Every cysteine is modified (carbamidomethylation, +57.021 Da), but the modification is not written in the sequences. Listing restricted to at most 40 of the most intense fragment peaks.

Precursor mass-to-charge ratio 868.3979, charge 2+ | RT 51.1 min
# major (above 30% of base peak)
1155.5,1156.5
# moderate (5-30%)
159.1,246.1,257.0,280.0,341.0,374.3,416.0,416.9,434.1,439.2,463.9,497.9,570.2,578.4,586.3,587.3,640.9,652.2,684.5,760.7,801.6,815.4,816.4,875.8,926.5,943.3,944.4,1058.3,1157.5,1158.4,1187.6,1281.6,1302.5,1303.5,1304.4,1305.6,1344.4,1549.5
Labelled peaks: 1155.5 (y10), 416.0 (b3-H2O), 586.3 (y5), 1302.5 (y11), 434.1 (b3), 943.3 (y8), 1058.3 (y9), 1303.5 (y11 iso1), 652.2 (y11++), 246.1 (y2 or a2), 815.4 (y7), 578.4 (y10++), 374.3 (y3), 926.5 (y8-NH3), 1344.4 (b11-H2O), 587.3 (y5 iso1), 416.9 (b3-H2O iso1), 257.0 (b2-NH3)
Ranking:
- WSCFPDQNDVIQAR [99%]
PTMs: only the fixed ones; Monoisotopic mass: 1734.7784 Da; Intensity explained: 48%; Bonds covered: 7 of 13; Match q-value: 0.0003; Protein: Nebulin (NEB, P20929); Organism: Homo sapiens; Precursor neutral mass: 1734.781 Da

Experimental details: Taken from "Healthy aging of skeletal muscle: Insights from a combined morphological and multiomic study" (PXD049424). The biological source of the sample is Homo sapiens. The sample: material: skeletal muscle biopsy; clinical group: healthy (no neuromuscular disorder); extract: whole tissue protein lysate, tryptic digest. Proteolysis: trypsin. Instrument and fragmentation method: Orbitrap Fusion Lumos, HCD. Fragments were measured at unit resolution, so match them within 0.5 m/z.